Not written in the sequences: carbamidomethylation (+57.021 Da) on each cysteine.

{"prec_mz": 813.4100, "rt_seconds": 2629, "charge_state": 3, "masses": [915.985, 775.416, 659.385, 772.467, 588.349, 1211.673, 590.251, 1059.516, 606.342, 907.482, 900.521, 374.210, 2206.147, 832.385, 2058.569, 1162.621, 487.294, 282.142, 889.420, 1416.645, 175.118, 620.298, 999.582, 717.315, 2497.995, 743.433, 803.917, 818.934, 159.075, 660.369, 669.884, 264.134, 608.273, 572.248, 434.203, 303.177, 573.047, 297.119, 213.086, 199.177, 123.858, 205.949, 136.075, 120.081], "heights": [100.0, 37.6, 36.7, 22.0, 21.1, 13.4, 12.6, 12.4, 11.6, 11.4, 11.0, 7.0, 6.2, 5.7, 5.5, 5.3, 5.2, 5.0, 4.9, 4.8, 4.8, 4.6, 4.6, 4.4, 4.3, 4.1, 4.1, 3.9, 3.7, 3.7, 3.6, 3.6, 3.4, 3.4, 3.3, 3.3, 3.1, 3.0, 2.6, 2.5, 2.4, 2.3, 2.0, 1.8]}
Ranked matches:
* SAQSSFPPSPGPSPDVQLATLAQR, 0.99
Modifications: none
Error: -6.4 ppm
Explained intensity: 79%
Backbone bonds with an ion: 14 of 23
Measured neutral mass: 2437.208 Da
Order not shown by the fragments: S1-A2, Q3-F6, P10-S13, P14-D15
Marked peaks:
175.118: y1
303.177: y2
374.210: y3
487.294: y4
588.349: y5
659.385: y6
772.467: y7
900.521: y8
999.582: y9
1211.673: y11
606.342: y11^2
775.416: y15^2
818.934: y16^2
915.985: y18^2
159.075: b2
608.273: b6
889.420: b9
907.482: y18-NH3^2
590.251: b6-H2O
213.086: int(PD)
264.134: int(PPS-H2O)
282.142: int(PPS)
120.081: F immonium

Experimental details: Organism(s): Homo sapiens. Fragmentation: HCD.